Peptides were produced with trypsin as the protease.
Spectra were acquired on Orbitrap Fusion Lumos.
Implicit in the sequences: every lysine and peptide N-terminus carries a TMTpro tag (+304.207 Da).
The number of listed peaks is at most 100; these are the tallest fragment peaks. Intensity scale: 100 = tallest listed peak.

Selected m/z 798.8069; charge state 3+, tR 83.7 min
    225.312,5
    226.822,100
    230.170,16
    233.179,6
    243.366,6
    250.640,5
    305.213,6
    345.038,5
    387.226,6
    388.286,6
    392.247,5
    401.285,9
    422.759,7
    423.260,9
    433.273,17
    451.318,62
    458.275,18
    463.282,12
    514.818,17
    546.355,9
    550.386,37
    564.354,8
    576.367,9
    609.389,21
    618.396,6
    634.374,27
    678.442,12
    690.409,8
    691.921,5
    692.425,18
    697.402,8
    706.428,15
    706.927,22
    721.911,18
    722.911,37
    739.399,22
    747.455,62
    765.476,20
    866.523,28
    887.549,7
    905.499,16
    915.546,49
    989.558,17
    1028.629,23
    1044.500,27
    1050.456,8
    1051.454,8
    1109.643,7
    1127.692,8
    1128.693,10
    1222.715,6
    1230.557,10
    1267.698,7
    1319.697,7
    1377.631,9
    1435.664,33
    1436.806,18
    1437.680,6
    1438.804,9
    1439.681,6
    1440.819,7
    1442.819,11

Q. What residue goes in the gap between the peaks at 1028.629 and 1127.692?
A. Peak-to-peak difference 99.063; matches valine (V), residue mass 99.068.

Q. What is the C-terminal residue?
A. The residue is lysine (K).

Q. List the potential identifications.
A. SLELPAIVGTGSVTSQVK
Confidence: very strong

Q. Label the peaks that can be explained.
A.
* 305.213 = whole tag
* 392.247 = b1
* 451.318 = y1
* 550.386 = y2
* 634.374 = b3
* 678.442 = y3
* 747.455 = b4
* 765.476 = y4
* 866.523 = y5
* 887.549 = a6
* 915.546 = b6
* 1028.629 = b7
* 1109.643 = y8
* 1127.692 = b8
* 1128.693 = b8 iso1